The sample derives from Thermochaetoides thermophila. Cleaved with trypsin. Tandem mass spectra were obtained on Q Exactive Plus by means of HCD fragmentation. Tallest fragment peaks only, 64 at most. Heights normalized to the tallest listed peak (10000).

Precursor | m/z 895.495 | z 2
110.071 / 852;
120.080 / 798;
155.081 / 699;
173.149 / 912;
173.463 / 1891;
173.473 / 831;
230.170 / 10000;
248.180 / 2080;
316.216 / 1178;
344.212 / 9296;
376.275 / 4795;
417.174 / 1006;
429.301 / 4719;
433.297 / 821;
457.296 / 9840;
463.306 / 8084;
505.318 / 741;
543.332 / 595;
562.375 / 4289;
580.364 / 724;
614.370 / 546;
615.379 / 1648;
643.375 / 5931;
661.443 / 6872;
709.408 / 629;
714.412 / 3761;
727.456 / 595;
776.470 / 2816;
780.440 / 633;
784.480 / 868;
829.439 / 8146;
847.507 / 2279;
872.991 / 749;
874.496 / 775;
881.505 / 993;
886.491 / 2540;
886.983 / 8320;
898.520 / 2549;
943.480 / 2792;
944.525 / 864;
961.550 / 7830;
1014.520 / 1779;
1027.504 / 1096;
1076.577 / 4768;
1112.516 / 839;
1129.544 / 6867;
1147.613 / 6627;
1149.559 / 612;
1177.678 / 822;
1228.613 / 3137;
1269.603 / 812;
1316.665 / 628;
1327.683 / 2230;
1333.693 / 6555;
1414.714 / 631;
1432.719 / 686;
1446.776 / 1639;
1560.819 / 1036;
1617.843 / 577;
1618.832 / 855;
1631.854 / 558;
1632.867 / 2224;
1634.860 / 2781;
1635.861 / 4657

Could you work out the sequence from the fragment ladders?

Precursor (2+) at m/z 895.495: neutral mass 1788.975 Da.

y ladder (C-terminus first), start = water + proton (19.018):
y1 376.275: +357.257 = K(+229.16)
y2 463.306: +87.031 = S
y3 562.375: +99.069 = V
y4 661.443: +99.068 = V
y5 776.470: +115.027 = D
y6 847.507: +71.037 = A
y7 961.550: +114.043 = N
y8 1076.577: +115.027 = D
y9 1147.613: +71.036 = A
y10 1333.693: +186.080 = W
y11 1446.776: +113.083 = L/I
Remaining mass between the last y ion and MH+: 343.21 = N with the terminal +229.16

In the b series, reading runs from the N-terminus and begins at a proton (1.007):
b1 344.212: +343.205 = N with the terminal +229.16
b2 457.296: +113.084 = L/I
b3 643.375: +186.079 = W
b4 714.412: +71.037 = A
b5 829.439: +115.027 = D
b6 943.480: +114.041 = N
b7 1014.520: +71.040 = A
b8 1129.544: +115.024 = D
b9 1228.613: +99.069 = V
b10 1327.683: +99.070 = V
b11 1414.714: +87.031 = S
From: last b ion; to: whole peptide (MH+ - H2O); difference: 357.26 = K(+229.16)

The matching peptide is (tmt)-NIWADNADVVSK(tmt); 1788.978 Da is its calculated mass. Telling L from I takes more than these masses.

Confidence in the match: confident
Annotated peaks: 230.170 [whole tag], 457.296 [b2], 344.212 [b1], 886.983 [parent-NH3(2+)], 829.439 [b5], 463.306 [y2], 961.550 [y7], 661.443 [y4], 1129.544 [b8], 1147.613 [y9], 1333.693 [y10], 643.375 [b3], 376.275 [y1], 1076.577 [y8], 429.301 [a2], 562.375 [y3], 714.412 [b4], 1228.613 [b9], 776.470 [y5], 943.480 [b6], 886.491 [parent-H2O(2+)], 847.507 [y6], 1327.683 [b10], 1014.520 [b7], 615.379 [a3], 1446.776 [y11], 316.216 [a1], 944.525 [y7-NH3], 1112.516 [b8-NH3], 1414.714 [b11], 1316.665 [y10-NH3]